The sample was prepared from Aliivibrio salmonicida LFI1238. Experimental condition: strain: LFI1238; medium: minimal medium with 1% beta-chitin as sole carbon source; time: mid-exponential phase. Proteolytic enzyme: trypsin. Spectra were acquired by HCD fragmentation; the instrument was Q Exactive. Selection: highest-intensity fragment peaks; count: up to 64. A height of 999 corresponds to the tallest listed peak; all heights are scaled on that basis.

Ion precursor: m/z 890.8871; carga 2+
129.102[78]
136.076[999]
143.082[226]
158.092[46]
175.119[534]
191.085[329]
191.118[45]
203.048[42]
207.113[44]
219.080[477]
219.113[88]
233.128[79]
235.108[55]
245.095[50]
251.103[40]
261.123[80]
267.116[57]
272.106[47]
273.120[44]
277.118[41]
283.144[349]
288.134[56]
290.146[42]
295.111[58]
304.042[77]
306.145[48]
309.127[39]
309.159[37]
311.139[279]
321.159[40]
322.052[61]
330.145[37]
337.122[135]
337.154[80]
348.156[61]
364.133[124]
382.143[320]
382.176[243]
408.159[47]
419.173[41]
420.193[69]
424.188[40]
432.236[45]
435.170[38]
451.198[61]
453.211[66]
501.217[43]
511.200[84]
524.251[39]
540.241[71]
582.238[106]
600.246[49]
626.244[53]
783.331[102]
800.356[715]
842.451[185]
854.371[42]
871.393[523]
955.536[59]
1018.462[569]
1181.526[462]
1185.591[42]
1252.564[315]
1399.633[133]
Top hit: SMYFAYFAPYSYDR
Chance of being right: 99%
Other contenders: none found
Modifications: none
Formula: C86H109N17O23S
Monoisotopic mass: 1779.7603 Da
Mass error: -0.4 ppm
Bond coverage: 11 of 13
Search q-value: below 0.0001
Neutral mass: 1779.760 Da
Marked peaks: 175.119 y1; 290.146 y2; 453.211 y3; 540.241 y4; 800.356 y6; 871.393 y7; 1018.462 y8; 1181.526 y9; 1252.564 y10; 1399.633 y11; 219.080 b2; 382.143 b3; 600.246 b5; 158.092 y1-NH3; 273.120 y2-NH3; 783.331 y6-NH3; 854.371 y7-NH3; 501.217 y8-NH3²⁺; 364.133 b3-H2O; 511.200 b4-H2O; 582.238 b5-H2O; 191.085 a2; 191.118 int FA-CO; 207.113 int AY-CO; 219.113 int FA; 233.128 int PY-CO; 235.108 int AY; 251.103 int YS; 261.123 int PY; 267.116 int MY-CO; 283.144 int YF-CO; 295.111 int MY; 311.139 int YF; 330.145 int PYS-H2O; 348.156 int PYS; 382.176 int YFA; 626.244 int PYSYD; 136.076 imm(Y)